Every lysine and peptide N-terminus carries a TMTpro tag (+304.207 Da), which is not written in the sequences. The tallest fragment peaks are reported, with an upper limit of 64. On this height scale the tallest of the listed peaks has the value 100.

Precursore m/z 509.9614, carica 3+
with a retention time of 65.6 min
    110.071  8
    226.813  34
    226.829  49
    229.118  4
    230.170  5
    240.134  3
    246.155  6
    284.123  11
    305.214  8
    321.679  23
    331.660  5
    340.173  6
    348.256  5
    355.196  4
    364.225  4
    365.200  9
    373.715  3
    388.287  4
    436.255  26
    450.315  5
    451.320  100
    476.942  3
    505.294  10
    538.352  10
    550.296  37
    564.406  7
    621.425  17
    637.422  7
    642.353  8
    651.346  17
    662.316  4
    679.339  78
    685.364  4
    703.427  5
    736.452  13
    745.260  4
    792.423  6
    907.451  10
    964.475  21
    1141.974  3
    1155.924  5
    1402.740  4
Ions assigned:
451.320  y1
564.406  y2
621.425  y3
736.452  y4
436.255  b1
550.296  b2
679.339  b3
792.423  b4
907.451  b5
964.475  b6
662.316  b3-NH3
651.346  a3
229.118  LD internal
305.214  whole tag
Sequences that fit:
1. MNELDGIK: high
Modified residues: only the fixed ones | Calculated mass: 1526.8624 Da | Intensity explained: 58% | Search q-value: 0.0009 | Precursor neutral mass: 1526.862 Da | Order not shown by the fragments: none

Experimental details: The proteins were cleaved with trypsin. The experiment used Orbitrap Fusion Lumos as its mass spectrometer.